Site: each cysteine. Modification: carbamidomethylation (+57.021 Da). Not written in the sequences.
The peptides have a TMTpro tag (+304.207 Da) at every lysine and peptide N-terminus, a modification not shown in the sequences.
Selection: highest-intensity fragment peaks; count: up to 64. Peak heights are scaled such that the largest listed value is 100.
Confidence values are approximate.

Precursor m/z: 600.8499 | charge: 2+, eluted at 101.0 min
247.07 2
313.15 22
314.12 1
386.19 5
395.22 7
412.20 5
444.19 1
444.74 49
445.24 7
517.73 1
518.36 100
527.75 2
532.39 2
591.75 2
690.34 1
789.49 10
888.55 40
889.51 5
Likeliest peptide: AGVASVVFF
Confidence in the match: 0.99
Other contenders: none
Modified residues: only the fixed ones
Chemical formula: C52[13C]7H90N10[15N]2O14
Monoisotopic mass: 1199.6875 Da
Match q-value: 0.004
Protein match: Oxidoreductase (KY5_0336, A0A291Q1J1)
Residues: 113-121
Measured neutral mass: 1199.685 Da
Residues the ladder does not order: A1-V3, A4-S5
What each peak is:
y2+: 313.15
y3-NH3+: 395.22
y3+: 412.20
b3+: 532.39
p-H2O++: 591.75
b5+: 690.34
b6+: 789.49
b7+: 888.55
b7+ isotope: 889.51

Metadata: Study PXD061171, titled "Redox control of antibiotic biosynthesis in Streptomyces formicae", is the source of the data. The sample derives from Streptomyces formicae. Conditions of this sample: material: whole-cell biomass; medium: SFM agar; time: 5 days growth. Digestion protease: trypsin. MS instrument: Orbitrap Eclipse | fragmentation: CID. MS2 resolution: low (0.5 m/z tolerance).